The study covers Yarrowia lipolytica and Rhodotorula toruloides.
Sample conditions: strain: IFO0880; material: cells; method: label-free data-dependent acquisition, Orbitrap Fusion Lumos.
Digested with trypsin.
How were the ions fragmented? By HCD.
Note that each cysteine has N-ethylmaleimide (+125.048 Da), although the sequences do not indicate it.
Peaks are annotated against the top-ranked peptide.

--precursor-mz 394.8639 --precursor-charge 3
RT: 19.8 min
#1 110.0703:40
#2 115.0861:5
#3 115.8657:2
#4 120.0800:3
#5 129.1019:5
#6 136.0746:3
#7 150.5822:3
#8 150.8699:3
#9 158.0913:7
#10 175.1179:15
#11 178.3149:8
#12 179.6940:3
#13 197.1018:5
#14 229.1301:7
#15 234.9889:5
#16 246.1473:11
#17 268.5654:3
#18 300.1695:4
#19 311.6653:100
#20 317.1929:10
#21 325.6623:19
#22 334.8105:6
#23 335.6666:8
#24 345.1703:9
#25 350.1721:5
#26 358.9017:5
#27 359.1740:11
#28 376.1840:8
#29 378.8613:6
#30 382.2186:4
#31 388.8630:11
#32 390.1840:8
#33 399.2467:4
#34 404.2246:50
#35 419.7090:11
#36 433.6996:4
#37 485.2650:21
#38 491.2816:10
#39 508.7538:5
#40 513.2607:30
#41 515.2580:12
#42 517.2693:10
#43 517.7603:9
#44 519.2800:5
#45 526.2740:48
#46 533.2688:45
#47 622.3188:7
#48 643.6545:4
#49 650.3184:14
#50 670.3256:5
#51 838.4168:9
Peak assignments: 175.1179 y1+ +R, 317.1929 y3+ +AA, 404.2246 y4+ +S, 533.2688 y5+ +E, 670.3256 y6+ +H, 335.6666 y6++, 838.4168 y8+ +PA, 419.7090 y8++, 526.2740 y10++ +GR, 345.1703 b3+ +MGR, 513.2607 b5+ +PA, 650.3184 b6+ +H, 325.6623 b6++, 390.1840 b7++ +E, 433.6996 b8++ +S, 158.0913 y1-NH3+, 229.1301 y2-NH3+, 300.1695 y3-NH3+, 515.2580 y5-H2O+, 517.2693 y10-H2O++, 517.7603 y10-NH3++, 485.2650 a5+, 622.3188 a6+, 388.8630 prec-H2O+++, 382.2186 GRPA internal, 110.0703 immonium H
Proposed sequence: MGRPAHESAAR
ID confidence: 99%
Mods: none
Formula: C47H79N19O15S
Monoisotopic mass: 1181.5724 Da
Matched intensity: 65%
Measured neutral mass: 1181.570 Da
Cleavage: one end was not made by the enzyme